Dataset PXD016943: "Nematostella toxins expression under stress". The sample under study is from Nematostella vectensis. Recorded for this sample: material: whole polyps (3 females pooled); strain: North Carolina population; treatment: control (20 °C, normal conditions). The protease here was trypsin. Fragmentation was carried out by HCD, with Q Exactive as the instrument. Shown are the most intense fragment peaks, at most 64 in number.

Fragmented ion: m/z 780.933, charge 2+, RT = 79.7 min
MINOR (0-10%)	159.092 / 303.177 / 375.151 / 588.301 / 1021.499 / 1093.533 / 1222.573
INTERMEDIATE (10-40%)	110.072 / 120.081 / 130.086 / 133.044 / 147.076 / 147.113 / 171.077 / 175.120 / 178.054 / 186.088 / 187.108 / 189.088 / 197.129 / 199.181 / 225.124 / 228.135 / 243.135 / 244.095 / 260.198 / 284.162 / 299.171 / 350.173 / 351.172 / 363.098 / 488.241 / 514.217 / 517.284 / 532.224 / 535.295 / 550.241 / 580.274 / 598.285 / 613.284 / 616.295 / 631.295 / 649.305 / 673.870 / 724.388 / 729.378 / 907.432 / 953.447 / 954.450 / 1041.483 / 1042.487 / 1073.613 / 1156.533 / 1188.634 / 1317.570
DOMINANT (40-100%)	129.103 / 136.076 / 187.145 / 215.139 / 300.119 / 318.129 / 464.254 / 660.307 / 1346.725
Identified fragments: 147.113 y_1, 260.198 y_2, 1073.613 y_9, 1188.634 y_10, 1346.725 y_12, 673.870 y_12^2+, 724.388 y_13^2+, 215.139 b_2, 488.241 b_5, 129.103 y_1-H2O, 130.086 y_1-NH3, 197.129 b_2-H2O, 284.162 b_3-H2O, 187.145 a_2, 375.151 internal TSAD
Best hit: ITSADNSEIKELLK
P(correct): 85%
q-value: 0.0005; From protein: Myotrophin (NEMVEDRAFT_v1g241764, A7RZH7); Order taken from the database: S3-A4, N6-L12